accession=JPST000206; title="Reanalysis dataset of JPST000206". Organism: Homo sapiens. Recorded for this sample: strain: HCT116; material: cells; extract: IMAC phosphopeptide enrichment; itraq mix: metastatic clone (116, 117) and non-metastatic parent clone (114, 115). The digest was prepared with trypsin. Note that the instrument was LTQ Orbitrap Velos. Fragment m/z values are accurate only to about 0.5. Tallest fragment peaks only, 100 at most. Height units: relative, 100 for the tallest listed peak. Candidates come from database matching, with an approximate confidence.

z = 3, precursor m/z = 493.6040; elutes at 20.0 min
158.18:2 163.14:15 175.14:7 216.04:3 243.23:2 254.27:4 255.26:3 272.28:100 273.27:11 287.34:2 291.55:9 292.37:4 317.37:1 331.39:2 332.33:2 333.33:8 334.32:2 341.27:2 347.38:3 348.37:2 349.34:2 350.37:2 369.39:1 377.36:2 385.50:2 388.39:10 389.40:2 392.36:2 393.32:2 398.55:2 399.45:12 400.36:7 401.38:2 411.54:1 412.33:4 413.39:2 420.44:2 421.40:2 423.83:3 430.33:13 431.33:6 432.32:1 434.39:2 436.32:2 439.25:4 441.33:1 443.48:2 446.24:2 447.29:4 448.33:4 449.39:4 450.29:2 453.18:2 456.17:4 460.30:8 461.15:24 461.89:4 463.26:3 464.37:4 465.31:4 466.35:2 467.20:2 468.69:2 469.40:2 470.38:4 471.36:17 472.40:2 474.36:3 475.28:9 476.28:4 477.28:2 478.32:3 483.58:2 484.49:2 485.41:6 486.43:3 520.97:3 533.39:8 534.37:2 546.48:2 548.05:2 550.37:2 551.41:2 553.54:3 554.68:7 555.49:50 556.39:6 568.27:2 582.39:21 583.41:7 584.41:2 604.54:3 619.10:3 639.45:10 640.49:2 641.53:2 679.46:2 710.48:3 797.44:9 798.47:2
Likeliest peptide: (+144.10)-AALAPAK(+144.10)ES(+79.97)PR (0.99)
Calculated mass: 1477.7898 Da | Share of listed intensity explained: 40% | Bonds covered: 6 of 10 | Source protein: Treacle protein (TCOF1, Q13428) | Organism: Homo sapiens | Observed mass: 1477.790 Da | Order not fixed by the main ion series: A1-A4, P5-A6
Assignments: 175.14: y1 | 272.28: y2 | 439.25: y3 | 461.15: parent-H3PO4^3 | 470.38: y4-H3PO4 | 471.36: b4 | 472.40: b4+i | 555.49: b9-H3PO4^2 | 568.27: y4 | 639.45: b6 | 640.49: b6+i